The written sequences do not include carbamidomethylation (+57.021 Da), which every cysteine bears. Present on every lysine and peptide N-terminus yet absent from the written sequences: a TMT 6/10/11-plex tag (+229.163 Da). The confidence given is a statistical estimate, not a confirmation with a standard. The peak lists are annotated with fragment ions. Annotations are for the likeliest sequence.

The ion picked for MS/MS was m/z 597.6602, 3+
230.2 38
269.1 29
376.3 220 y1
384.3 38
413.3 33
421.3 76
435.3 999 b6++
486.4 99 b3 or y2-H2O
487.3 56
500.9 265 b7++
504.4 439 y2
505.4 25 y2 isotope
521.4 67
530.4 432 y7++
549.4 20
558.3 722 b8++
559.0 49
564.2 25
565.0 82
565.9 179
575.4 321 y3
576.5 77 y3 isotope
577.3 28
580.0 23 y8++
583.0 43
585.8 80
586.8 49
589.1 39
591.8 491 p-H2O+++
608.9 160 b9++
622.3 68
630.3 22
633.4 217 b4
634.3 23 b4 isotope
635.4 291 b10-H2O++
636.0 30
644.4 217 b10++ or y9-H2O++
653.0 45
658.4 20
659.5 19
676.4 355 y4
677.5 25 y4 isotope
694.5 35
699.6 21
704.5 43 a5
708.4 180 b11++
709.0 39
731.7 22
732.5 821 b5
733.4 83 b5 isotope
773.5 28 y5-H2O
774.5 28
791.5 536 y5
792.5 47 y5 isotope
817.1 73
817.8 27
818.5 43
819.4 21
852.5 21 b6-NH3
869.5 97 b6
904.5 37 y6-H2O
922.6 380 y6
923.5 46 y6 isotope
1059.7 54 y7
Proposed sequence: AANFVHMDTAQK, 99%
Modified residues: only the fixed ones
Molecular formula: C73[13C]8H129N19[15N]2O22S
Theoretical neutral mass: 1789.9551 Da
Precursor mass error: +2.1 ppm
Backbone bonds with an ion: 8 of 11
Protein's organism: Homo sapiens

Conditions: This one is from Homo sapiens. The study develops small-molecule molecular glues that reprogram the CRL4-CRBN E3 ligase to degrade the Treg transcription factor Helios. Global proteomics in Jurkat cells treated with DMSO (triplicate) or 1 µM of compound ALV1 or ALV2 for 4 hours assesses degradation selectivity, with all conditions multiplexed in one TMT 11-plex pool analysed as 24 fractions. Recorded for this sample: run type: fraction series; strain: Jurkat; material: cells; health: T-cell acute lymphoblastic leukemia cell line; time: 4 hours; tmt channels: vehicle (DMSO) x3, ALV1 1 µM, ALV2 1 µM; fraction: 17. Proteolysis: trypsin. Fragmentation: CID; instrument: Orbitrap Fusion Lumos. Low-resolution MS/MS; allow 0.5 m/z on fragment masses.